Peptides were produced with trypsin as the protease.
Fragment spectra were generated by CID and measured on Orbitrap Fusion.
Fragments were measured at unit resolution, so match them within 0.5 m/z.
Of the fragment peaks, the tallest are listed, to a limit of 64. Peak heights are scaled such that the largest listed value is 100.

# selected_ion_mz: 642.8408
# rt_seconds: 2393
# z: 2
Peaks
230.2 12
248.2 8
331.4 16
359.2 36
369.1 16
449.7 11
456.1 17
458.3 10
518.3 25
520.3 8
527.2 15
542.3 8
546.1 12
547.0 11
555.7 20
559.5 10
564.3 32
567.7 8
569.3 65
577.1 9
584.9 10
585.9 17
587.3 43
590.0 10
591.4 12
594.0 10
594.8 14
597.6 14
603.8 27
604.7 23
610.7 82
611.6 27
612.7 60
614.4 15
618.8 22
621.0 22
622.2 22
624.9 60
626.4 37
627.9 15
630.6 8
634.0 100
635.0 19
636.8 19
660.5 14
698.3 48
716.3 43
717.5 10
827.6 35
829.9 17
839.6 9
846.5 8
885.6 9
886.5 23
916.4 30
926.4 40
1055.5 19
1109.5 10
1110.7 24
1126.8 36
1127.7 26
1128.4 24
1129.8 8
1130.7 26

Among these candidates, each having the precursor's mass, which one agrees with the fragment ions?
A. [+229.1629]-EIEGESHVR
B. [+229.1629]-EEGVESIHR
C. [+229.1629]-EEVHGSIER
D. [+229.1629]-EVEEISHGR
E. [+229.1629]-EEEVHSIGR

Select D ([+229.1629]-EVEEISHGR). Matched b and y ion counts: 4 for A, 4 for B, 6 for C, 15 for D and 7 for E.

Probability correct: 99%
Assigned peaks: 634.0 (precursor-18^2+); 569.3 (y5); 698.3 (y6); 587.3 (b3); 716.3 (b4); 926.4 (y8); 359.2 (b1); 916.4 (b6); 456.1 (y4); 369.1 (y3); 458.3 (b2)